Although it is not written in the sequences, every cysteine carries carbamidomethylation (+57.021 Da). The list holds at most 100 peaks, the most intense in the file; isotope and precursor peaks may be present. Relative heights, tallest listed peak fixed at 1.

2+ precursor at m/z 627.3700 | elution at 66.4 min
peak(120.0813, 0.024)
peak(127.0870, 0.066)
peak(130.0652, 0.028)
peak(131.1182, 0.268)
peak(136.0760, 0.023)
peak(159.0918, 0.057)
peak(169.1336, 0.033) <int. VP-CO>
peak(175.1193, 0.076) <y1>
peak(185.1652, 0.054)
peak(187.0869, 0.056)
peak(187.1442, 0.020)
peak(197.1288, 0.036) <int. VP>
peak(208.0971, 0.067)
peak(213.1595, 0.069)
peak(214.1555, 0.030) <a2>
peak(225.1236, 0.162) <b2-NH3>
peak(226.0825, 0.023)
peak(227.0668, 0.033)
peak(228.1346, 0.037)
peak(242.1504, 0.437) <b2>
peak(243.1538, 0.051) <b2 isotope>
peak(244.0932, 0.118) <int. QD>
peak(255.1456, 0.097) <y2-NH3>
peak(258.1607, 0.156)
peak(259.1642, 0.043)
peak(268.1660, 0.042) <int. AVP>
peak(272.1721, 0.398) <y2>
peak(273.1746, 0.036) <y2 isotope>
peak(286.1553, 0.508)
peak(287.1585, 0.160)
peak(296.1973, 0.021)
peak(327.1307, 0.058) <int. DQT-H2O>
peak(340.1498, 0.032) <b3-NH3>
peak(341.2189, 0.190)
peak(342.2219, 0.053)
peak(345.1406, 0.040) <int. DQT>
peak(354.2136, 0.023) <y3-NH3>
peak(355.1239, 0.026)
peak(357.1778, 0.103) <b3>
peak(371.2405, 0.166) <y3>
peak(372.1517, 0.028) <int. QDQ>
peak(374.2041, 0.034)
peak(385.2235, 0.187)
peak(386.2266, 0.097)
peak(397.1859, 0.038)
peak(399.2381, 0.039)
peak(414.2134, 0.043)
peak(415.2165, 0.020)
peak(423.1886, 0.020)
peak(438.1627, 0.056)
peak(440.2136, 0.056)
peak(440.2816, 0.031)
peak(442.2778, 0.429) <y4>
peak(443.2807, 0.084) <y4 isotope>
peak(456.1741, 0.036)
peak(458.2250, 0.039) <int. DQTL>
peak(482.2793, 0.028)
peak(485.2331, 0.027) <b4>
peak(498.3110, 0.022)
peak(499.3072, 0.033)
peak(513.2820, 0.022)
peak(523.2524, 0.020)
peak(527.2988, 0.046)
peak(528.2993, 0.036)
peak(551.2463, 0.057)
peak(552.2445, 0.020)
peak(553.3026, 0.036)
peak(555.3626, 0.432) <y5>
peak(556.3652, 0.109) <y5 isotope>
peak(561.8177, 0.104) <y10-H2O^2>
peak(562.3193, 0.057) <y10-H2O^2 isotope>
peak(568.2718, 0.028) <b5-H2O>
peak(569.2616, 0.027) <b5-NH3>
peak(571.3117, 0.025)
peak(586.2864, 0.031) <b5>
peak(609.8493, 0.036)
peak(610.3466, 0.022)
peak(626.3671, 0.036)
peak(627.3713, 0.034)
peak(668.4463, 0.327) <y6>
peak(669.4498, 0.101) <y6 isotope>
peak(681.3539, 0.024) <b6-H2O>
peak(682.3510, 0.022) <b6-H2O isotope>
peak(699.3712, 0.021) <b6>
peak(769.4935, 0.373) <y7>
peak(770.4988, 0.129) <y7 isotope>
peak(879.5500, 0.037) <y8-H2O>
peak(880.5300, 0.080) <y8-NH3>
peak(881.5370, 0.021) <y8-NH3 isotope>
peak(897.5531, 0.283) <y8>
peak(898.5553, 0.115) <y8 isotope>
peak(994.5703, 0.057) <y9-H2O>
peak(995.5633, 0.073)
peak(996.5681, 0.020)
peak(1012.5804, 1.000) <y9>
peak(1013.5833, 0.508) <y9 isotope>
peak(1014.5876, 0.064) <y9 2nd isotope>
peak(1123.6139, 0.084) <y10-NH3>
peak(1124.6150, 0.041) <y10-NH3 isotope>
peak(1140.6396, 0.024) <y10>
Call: LQDQTLIAVPR (confidence 90%)
Mods: none; Theoretical neutral mass: 1252.7139 Da; Mass error: +9.2 ppm; Intensity explained: 67%; Source protein: Interleukin-36 alpha (IL36A, Q9UHA7); Organism: Homo sapiens

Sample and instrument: The biological source of the sample is Homo sapiens. Precursors were fragmented using HCD.